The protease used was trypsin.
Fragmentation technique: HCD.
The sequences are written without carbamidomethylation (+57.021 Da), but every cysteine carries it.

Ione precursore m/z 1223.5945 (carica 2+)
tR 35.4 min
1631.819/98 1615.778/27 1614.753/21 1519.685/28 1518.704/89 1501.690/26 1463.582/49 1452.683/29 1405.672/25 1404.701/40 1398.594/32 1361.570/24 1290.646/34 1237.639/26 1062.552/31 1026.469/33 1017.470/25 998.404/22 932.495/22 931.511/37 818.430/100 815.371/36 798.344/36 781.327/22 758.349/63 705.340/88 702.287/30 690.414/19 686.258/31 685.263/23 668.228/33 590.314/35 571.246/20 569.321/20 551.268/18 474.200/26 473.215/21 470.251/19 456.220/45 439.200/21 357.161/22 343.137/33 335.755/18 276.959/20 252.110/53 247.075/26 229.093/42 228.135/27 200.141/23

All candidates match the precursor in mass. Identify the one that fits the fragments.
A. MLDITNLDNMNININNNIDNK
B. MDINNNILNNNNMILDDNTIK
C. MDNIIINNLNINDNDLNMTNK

Answer: B
Totals of matched b and y ions: 1 for A, 13 for B and 3 for C.

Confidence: 99%
Peak assignments: internal IN-CO = 200.141 | internal IN = 228.135 | internal NN = 229.093 | b2 = 247.075 | internal NNN = 343.137 | internal INNN = 456.220 | internal NNMI = 473.215 | b4 = 474.200 | y5 = 590.314 | b6-NH3 = 685.263 | b6 = 702.287 | y6 = 705.340 | b7-NH3 = 798.344 | b7 = 815.371 | y7 = 818.430 | y8 = 931.511 | y9 = 1062.552 | y11 = 1290.646 | y12 = 1404.701 | y13-NH3 = 1501.690 | y13 = 1518.704 | y14-NH3 = 1614.753 | y14 = 1631.819